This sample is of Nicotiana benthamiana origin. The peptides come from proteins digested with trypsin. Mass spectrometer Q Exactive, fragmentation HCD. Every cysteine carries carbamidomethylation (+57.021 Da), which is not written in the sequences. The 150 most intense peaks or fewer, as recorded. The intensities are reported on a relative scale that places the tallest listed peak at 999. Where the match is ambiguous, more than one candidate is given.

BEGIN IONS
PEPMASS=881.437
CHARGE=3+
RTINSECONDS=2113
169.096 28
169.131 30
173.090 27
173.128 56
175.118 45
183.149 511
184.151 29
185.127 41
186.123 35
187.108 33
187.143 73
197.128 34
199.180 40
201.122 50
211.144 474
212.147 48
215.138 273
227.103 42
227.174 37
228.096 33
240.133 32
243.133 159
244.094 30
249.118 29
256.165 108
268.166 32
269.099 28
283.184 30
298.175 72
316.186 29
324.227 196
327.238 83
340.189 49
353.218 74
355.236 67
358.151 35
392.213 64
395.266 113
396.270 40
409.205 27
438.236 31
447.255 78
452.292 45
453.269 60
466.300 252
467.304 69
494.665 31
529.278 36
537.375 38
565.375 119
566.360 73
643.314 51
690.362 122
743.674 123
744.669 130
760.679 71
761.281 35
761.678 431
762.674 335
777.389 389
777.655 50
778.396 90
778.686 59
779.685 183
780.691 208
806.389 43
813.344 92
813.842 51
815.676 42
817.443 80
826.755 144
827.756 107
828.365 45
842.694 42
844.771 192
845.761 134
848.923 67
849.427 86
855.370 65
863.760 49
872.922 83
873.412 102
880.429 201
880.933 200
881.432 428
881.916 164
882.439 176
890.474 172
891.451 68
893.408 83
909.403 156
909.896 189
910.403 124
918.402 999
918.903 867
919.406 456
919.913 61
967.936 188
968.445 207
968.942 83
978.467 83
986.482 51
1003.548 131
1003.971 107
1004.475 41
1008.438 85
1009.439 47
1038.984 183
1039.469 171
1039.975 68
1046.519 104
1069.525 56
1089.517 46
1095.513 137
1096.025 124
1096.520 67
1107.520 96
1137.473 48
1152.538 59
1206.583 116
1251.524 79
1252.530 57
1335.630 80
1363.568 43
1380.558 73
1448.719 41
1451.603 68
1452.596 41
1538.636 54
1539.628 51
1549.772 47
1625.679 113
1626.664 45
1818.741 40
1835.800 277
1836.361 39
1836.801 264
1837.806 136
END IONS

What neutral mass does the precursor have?
That works out to 2641.289 Da: (m/z − 1.00728) × 3.

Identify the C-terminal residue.
Lysine (K).

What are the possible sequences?
LEPIIAAVPLSSAENEDSYNHSSAK [near certain, 99%]

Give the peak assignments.
918.402 y17++, 918.903 y17++ M+1, 919.406 y17++ M+2, 881.432 precursor+++, 1835.800 y17, 215.138 a2, 1836.801 y17 M+1, 466.300 PIIAA internal, 968.445 y18++ M+1, 324.227 PII internal, 909.896 y17-NH3++, 967.936 y18++, 1038.984 y20++, 243.133 b2, 909.403 y17-H2O++, 1095.513 y21++, 1837.806 y17 M+2, 910.403 y17-NH3++ M+1, 1625.679 y15, 395.266 PIIA internal, 256.165 IAA internal, 813.344 y15++, 1008.438 y9, 893.408 y8, 968.942 y18++ M+2, 1251.524 y11, 566.360 b5, 1380.558 y12, 298.175 PLS internal, 467.304 PIIAA internal M+1, 1451.603 y13, 355.236 IAAV internal, 392.213 y4, 919.913 y17++ M+3, 453.269 b4, 1252.530 y11 M+1, 1538.636 y14, 643.314 y6, 813.842 y15++ M+1, 1539.628 y14 M+1, 201.122 y2-NH3, 340.189 b3, 1137.473 y10, 1009.439 y9 M+1, 806.389 y7, 1452.596 y13 M+1, 396.270 PIIA internal M+1, 1818.741 y17-NH3, 529.278 y5, 268.166 AVP internal

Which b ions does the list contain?
b2, b3, b4 and b5.